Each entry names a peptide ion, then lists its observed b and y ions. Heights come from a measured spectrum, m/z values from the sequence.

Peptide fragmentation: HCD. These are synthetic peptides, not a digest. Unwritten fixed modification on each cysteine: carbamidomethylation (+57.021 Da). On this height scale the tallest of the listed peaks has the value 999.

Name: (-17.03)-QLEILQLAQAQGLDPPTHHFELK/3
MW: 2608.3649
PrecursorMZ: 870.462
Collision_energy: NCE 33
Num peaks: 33
147.113 60 y(1)
225.123 270 b(2)
260.197 120 y(2)
354.166 749 b(3)
389.239 50 y(3)
405.716 10 y(6)++
467.250 789 b(4)
504.767 40 y(8)++
536.308 100 y(4)
553.293 500 y(9)++
580.334 290 b(5)
610.807 20 y(10)++
673.367 120 y(5)
695.859 20 y(12)++
708.393 50 b(6)
759.889 20 y(13)++
795.407 70 y(14)++
810.426 70 y(6)
821.477 80 b(7)
859.436 40 y(15)++
892.514 10 b(8)
894.955 120 y(16)++
911.473 30 y(7)
951.497 90 y(17)++
1008.526 60 y(8)
1015.526 40 y(18)++
1072.068 50 y(19)++
1105.579 999 y(9)
1220.606 70 y(10)
1333.690 10 y(11)
1390.711 80 y(12)
1518.770 10 y(13)
1589.807 30 y(14)

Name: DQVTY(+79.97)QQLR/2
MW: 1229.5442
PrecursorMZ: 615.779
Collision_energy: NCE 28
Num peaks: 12
175.119 80 y(1)
244.093 779 b(2)
288.203 50 y(2)
343.161 100 b(3)
416.262 50 y(3)
444.209 20 b(4)
444.702 80 y(6)++
494.237 120 y(7)++
544.320 130 y(4)
787.350 290 y(5)
888.398 999 y(6)
987.466 609 y(7)

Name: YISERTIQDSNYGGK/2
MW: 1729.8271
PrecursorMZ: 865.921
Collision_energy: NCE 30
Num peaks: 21
147.113 333 y(1)
204.134 416 y(2)
261.156 916 y(3)
277.155 166 b(2)
424.219 500 y(4)
538.262 166 y(5)
619.810 166 y(11)++
625.294 833 y(6)
649.330 166 b(5)
727.847 416 y(13)++
740.321 250 y(7)
863.462 250 b(7)
868.380 250 y(8)
991.521 416 b(8)
1082.511 166 y(10)
1106.548 999 b(9)
1193.580 166 b(10)
1307.623 583 b(11)
1454.687 166 y(13)
1470.686 416 b(12)
1527.707 250 b(13)

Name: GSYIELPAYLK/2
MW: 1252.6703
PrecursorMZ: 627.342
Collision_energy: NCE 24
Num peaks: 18
145.061 20 b(2)
147.113 40 y(1)
260.197 50 y(2)
308.124 440 b(3)
421.208 210 b(4)
423.260 40 y(3)
473.784 70 y(8)++
494.297 20 y(4)
550.251 130 b(5)
555.316 140 y(9)++
591.350 549 y(5)
663.335 80 b(6)
704.434 410 y(6)
833.477 999 y(7)
946.561 350 y(8)
994.488 20 b(9)
1107.572 10 b(10)
1109.624 30 y(9)